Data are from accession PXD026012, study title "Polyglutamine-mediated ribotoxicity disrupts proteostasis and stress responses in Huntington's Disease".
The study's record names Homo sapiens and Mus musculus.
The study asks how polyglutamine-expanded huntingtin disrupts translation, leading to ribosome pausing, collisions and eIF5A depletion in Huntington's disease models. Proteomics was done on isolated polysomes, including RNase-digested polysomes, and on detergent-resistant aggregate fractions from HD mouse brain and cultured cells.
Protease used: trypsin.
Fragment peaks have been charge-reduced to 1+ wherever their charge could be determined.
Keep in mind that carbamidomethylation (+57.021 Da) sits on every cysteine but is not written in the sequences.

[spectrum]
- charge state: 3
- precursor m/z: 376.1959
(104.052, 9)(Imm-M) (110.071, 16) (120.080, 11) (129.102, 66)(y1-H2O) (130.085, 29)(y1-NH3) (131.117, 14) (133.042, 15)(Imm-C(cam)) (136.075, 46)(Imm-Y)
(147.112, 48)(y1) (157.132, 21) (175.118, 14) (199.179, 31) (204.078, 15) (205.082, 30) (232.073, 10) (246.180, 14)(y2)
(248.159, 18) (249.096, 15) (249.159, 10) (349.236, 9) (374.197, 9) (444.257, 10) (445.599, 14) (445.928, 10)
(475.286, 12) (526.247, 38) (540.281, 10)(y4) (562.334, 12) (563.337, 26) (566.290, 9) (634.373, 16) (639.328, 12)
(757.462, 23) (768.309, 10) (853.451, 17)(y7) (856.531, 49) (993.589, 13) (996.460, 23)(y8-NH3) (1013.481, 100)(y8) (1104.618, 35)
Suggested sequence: ICANKYMVK (0.99)
Modifications: only the fixed ones
Molecular formula: C49H83N13O13S2
Calculated mass: 1125.5675 Da
Share of listed intensity explained: 43%
Bond coverage: 5 of 8
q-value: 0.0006
Residues whose order the peaks leave open: A3-K5, Y6-M7